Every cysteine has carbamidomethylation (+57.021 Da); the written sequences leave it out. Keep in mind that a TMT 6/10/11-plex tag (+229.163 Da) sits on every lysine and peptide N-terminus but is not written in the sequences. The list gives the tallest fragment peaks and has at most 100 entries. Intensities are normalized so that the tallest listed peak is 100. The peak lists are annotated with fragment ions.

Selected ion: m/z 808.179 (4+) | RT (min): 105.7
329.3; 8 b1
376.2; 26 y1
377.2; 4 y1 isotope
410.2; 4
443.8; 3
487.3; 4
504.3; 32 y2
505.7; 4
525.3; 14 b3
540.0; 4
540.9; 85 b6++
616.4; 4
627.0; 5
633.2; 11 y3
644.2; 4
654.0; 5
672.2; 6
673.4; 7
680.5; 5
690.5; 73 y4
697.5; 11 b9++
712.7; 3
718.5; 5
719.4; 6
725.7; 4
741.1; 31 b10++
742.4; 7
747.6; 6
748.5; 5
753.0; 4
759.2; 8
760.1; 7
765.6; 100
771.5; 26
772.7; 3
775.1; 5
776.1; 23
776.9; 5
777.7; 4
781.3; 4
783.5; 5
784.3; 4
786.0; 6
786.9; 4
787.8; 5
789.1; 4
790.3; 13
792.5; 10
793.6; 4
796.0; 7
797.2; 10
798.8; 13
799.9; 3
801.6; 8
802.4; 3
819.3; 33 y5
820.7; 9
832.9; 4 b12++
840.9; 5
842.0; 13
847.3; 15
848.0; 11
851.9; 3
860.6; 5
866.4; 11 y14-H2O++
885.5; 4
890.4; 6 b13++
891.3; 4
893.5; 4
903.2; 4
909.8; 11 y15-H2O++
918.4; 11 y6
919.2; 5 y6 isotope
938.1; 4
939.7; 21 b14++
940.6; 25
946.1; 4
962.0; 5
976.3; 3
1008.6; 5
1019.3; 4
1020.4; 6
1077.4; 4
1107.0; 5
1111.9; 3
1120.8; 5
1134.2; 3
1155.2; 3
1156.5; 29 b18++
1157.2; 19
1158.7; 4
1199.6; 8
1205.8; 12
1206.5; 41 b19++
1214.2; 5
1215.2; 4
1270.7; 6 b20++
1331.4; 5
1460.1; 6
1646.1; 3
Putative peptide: VPVPTKPESSPSDVCDSAVEGEQK (prob. 99%)
Modifications: only the fixed ones
Theoretical neutral mass: 3228.6793 Da
Cleavages seen: 14 of 23
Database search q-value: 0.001
Protein: Jouberin (Ahi1, Q8K3E5)
Location: 95-118
Protein's organism: Mus musculus
Measured neutral mass: 3228.687 Da
Order not shown by the fragments: P2-V3, P4-K6, P7-S9, P11-S12, C15-A18

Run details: Organisms in this study: Homo sapiens and Mus musculus. Urea lysis, reduction/alkylation, methanol-chloroform precipitation, LysC/trypsin digestion, TMT10-plex labelling, basic-pH reversed-phase fractionation (12 fractions), nanoLC C18 with SPS-MS3 on an Orbitrap Fusion. Recorded for this sample: material: hippocampus; tmt channels: Ubqln2 knockout and wild type littermates mixed; method: TMT10-plex SPS-MS3, Orbitrap Fusion; fraction: 6. The proteins were cleaved with trypsin. Fragmentation | CID. Fragment m/z values are accurate only to about 0.5.